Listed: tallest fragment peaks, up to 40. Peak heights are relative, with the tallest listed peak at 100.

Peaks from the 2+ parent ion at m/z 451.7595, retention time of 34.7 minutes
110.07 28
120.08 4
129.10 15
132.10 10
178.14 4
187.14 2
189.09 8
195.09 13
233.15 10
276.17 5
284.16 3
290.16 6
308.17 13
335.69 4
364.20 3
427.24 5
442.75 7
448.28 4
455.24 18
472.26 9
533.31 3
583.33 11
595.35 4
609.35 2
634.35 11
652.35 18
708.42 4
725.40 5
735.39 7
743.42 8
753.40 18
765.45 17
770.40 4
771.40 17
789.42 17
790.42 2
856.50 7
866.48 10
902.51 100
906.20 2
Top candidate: HGLFKSTL [99%]
Modified residues: none | Formula: C42H67N11O11 | Theoretical neutral mass: 901.5022 Da | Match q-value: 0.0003
Interpreted peaks:
132.10: y1
233.15: y2
448.28: y4
595.35: y5
708.42: y6
765.45: y7
195.09: b2
308.17: b3
455.24: b4
583.33: b5
335.69: b6²⁺
290.16: b3-H2O
652.35: b6-H2O
753.40: b7-H2O
427.24: a4
442.75: precursor-H2O²⁺
902.51: precursor
189.09: int. ST
276.17: int. FK
110.07: immonium H
120.08: immonium F

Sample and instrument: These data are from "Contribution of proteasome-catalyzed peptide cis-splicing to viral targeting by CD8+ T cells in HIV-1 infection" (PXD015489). organism=Homo sapiens. Conditions of this sample: strain: C8166; material: T cell line cells; treatment: HIV-1 IIIB infection; extract: HLA class I-bound peptides (W6/32 immunoprecipitation). The peptides were measured without protease digestion. Mass spectrometer used: Orbitrap Fusion Lumos.